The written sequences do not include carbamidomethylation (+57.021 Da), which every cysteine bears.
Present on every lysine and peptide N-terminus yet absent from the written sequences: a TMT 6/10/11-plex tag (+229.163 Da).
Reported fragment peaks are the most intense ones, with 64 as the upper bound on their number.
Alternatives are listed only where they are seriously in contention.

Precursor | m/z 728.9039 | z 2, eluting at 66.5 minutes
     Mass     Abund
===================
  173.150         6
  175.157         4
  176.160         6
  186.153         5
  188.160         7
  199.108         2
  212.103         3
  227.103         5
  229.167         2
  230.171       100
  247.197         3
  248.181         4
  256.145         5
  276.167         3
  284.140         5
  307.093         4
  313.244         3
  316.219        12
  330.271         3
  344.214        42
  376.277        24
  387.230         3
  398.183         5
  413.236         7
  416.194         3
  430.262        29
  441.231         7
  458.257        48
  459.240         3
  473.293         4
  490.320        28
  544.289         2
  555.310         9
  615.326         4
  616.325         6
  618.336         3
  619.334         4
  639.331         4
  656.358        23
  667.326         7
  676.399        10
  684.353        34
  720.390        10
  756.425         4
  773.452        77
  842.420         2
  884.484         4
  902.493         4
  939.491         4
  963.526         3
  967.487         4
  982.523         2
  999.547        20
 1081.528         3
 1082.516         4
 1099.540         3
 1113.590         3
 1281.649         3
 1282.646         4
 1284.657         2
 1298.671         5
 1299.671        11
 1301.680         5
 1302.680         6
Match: NNPEPWNK
Estimated probability: 99%
Modified residues: only the fixed ones; Molecular formula: C60[13C]8H103N15[15N]2O18; Precursor error: +3.9 ppm; Share of listed intensity explained: 80%; Bonds covered: 7 of 7; Protein match: Cytochrome c oxidase subunit NDUFA4 (Ndufa4, Q62425); Residues: 49-56; Protein's organism: Mus musculus; Measured neutral mass: 1455.793 Da
Ions assigned: 230.17 is whole tag, 773.45 is y4+, 458.26 is b2+, 344.21 is b1+, 684.35 is b4+, 430.26 is a2+, 490.32 is y2+, 376.28 is y1+, 656.36 is a4+, 999.55 is y6+, 316.22 is a1+, 676.40 is y3+, 720.39 is precursor-NH3++, 555.31 is b3+, 667.33 is b4-NH3+, 441.23 is b2-NH3+, 227.10 is int(PE), 256.15 is int(PW-CO), 398.18 is int(PWN), 284.14 is int(PW), 473.29 is y2-NH3+, 939.49 is a6+, 902.49 is y5+, 884.48 is y5-H2O+, 967.49 is b6+, 756.43 is y4-NH3+, 1113.59 is y7+, 387.23 is y4++, 1081.53 is b7+, 212.10 is int(NP), 982.52 is y6-NH3+, 199.11 is int(PE-CO)

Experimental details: The sample originates from Mus musculus. Recorded for this sample: material: spinal cord, Triton X-100 insoluble fraction; extract: 0.5% Triton X-100 insoluble fraction. The proteins underwent trypsin digestion. The instrument was Orbitrap Fusion Lumos.